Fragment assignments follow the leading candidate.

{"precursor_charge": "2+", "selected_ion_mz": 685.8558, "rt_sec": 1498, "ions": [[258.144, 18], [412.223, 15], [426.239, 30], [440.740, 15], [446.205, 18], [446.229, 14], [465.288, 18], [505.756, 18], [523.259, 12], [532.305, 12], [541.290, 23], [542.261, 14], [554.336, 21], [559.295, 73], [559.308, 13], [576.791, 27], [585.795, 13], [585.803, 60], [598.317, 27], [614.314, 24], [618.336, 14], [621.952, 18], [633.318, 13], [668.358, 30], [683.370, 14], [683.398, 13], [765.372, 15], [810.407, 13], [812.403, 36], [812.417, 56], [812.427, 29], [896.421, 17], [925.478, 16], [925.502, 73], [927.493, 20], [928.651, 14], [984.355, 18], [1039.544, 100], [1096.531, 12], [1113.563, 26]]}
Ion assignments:
y3: 258.144
y5: 426.239
b4: 446.205
b5-H2O: 541.290
b5-NH3: 542.261
y6: 554.336
b5: 559.295
y11-H2O++: 576.791
y11++: 585.795
y7: 683.370
y8: 812.417
y9: 925.502
y10: 1039.544
b10-NH3: 1096.531
b10: 1113.563
Proposed peptides:
1. SLMNLEEKPAPAA	confident
Modified residues: none; Share of listed intensity explained: 51%; Protein's organism: Mus musculus; Neutral mass: 1369.697 Da; Residues the ladder does not order: S1-L2, P9-A10, P11-A13

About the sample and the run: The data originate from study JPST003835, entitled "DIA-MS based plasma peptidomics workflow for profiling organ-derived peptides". The sample originates from Mus musculus. The study builds a DIA-MS peptidomics workflow for mouse plasma, using organ-derived peptides to make empirical spectral libraries. Peptide extracts from plasma and eleven organs were acquired by DDA and DIA, used to build libraries, and then applied to plasma DIA data. Endogenous peptide extraction from mouse plasma (6 µL equivalent) and organs (400 µg equivalent); timsTOF HT LC-MS with DDA and DIA acquisition; some liver DDA runs compare precursor charge ranges 1-5 and 2-5. Sample conditions: material: liver; extract: endogenous peptide extract. Sample preparation did not include digestion with a protease. The measurements were made on timsTOF HT.